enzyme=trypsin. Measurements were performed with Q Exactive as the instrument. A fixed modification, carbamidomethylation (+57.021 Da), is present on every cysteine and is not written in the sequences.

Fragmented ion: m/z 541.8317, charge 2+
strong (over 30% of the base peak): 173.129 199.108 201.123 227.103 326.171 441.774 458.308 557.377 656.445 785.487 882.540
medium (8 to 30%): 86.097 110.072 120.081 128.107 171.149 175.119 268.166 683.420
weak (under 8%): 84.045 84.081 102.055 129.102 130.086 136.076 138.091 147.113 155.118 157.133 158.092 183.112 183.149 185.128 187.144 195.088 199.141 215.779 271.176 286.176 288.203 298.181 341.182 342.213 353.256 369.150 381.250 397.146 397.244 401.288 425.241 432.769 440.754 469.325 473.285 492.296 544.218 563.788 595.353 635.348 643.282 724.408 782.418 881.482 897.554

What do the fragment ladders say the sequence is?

Neutral mass 1081.649 Da (precursor m/z 541.8317, 2+).

The y ions, taken from the C-terminus, build up from water plus a proton (19.018):
y1 175.119: +156.101 = R
y2 288.203: +113.084 = L/I
y3 401.288: +113.085 = L/I
y4 458.308: +57.020 = G
y5 557.377: +99.069 = V
y6 656.445: +99.068 = V
y7 785.487: +129.042 = E
y8 882.540: +97.053 = P
Taking the last y ion from MH+ leaves 200.12 = a gap consistent with L/I + S, or T + V

Combined: (200.12 Da)PEVVGLLR. These steps give only the mass of each gap. Any L could be I.

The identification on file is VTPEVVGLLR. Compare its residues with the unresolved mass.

Gap 200.12 -> VT (200.116)
Whole peptide: calculated 1081.650 Da, measured 1081.649.

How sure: firm, 99%
Annotated peaks:
* 84.045 = immonium E-H2O
* 86.097 = immonium L/I
* 102.055 = immonium E
* 158.092 = y1-NH3
* 173.129 = a2
* 175.119 = y1
* 183.112 = b2-H2O
* 199.108 = internal TP
* 201.123 = b2
* 227.103 = internal PE
* 271.176 = y2-NH3
* 288.203 = y2
* 326.171 = internal PEV
* 401.288 = y3
* 425.241 = internal PEVV
* 432.769 = y8-H2O^2
* 441.774 = y8^2
* 458.308 = y4
* 492.296 = y9^2
* 557.377 = y5
* 656.445 = y6
* 785.487 = y7
* 882.540 = y8
Probable co-eluting peptide: VVSDGHFVFFNNLK (3+), giving y1 147.113, b3 286.176, y5 635.348, y6 782.418, y7 881.482